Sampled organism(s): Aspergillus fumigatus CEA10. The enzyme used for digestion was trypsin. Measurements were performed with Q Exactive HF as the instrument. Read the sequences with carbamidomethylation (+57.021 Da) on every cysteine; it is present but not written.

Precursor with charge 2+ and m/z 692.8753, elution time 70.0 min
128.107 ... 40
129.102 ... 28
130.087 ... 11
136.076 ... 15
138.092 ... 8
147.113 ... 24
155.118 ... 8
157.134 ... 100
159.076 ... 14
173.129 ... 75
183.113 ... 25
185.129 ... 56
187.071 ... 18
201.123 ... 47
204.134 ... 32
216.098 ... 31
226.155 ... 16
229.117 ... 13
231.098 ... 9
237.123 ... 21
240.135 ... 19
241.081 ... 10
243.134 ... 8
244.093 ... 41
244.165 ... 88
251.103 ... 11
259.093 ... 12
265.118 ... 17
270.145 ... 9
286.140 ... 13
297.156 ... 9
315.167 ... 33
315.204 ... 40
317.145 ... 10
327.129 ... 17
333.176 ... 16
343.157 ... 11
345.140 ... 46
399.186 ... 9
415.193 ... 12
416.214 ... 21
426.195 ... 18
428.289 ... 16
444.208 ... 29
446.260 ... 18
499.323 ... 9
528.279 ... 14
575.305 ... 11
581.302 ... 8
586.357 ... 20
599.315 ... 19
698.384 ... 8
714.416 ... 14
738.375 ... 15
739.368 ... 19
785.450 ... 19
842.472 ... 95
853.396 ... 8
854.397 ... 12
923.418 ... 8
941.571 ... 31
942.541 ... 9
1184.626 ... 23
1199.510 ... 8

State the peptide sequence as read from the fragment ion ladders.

For precursor m/z 692.8753 and charge 2+: neutral mass 1383.736 Da.

y series, reading in from the C-terminus, initial value water plus a proton (19.018):
y1 147.113: +128.095 = K
y2 244.165: +97.052 = P
y3 315.204: +71.039 = A
y4 428.289: +113.085 = L/I
y5 499.323: +71.034 = A
y6 586.357: +87.034 = S
y7 714.416: +128.059 = Q
y8 785.450: +71.034 = A
y9 842.472: +57.022 = G
y? 1184.626: +342.154 = a gap of unknown composition
Intact peptide (MH+) less the final y ion: 200.12 = a gap that fits L/I + S, or T + V (order open)

The b series is read from the N-terminus and starts from a proton (1.007):
b2 201.123: +200.116 = a gap that fits L/I + S, or T + V (order open)
b? 315.167: +114.044 = perhaps N, or G + G
b? 444.208: +129.041 = E

b 444.208 plus y 842.472 differs from the neutral mass plus two protons by 99.07 = V

So far the sequence reads <gap 200.116><gap 114.044>EVGAQSALAPK, with masses in place of the unread parts. Mass does not tell L from I, so L stands for either.

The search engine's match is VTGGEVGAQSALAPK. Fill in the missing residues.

VT accounts for the 200.116 gap (calc. 200.116).
GG accounts for the 114.044 gap (calc. 114.043).
The peptide's calculated mass is 1383.736 Da.

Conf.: 0.99
Ions assigned: y1-H2O+ = 129.102, y1-NH3+ = 130.087, y1+ = 147.113, int(AL-CO) = 157.134, int(TG) = 159.076, a2+ = 173.129, b2-H2O+ = 183.113, int(AL) = 185.129, int(GE) = 187.071, b2+ = 201.123, int(QS) = 216.098, y2-H2O+ = 226.155, int(EV) = 229.117, b3-H2O+ = 240.135, int(GGE) = 244.093, y2+ = 244.165, int(GEV) = 286.140, b4-H2O+ = 297.156, b4+ = 315.167, y3+ = 315.204, int(TGGE) = 345.140, a5+ = 416.214, b5-H2O+ = 426.195, y4+ = 428.289, b5+ = 444.208, y5+ = 499.323, y6+ = 586.357, y7+ = 714.416, y8+ = 785.450, y9+ = 842.472, y13+ = 1184.626